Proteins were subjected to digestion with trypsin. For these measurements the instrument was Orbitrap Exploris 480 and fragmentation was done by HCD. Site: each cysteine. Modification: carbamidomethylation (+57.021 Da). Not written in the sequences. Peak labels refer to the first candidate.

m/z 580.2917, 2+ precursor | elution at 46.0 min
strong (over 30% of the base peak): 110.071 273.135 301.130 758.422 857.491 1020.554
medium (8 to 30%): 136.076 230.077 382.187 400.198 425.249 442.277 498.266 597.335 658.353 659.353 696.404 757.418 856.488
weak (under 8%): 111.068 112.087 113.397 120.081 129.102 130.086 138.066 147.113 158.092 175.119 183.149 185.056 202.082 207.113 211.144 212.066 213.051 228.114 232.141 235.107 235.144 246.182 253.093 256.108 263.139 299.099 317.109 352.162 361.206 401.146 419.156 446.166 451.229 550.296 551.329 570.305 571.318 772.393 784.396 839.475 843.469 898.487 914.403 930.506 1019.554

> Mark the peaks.
147.113 [y1] | 246.182 [y2] | 361.206 [y3] | 498.266 [y4] | 597.335 [y5] | 696.404 [y6] | 843.469 [y7] | 930.506 [y8] | 230.077 [b2] | 317.109 [b3] | 914.403 [b8] | 129.102 [y1-H2O] | 130.086 [y1-NH3] | 212.066 [b2-H2O] | 213.051 [b2-NH3] | 299.099 [b3-H2O] | 446.166 [b4-H2O] | 202.082 [a2] | 352.162 [internal VHD] | 451.229 [internal VVHD] | 110.071 [imm H] | 120.081 [imm F]

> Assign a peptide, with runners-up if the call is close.
DNSFVVHDVK, secure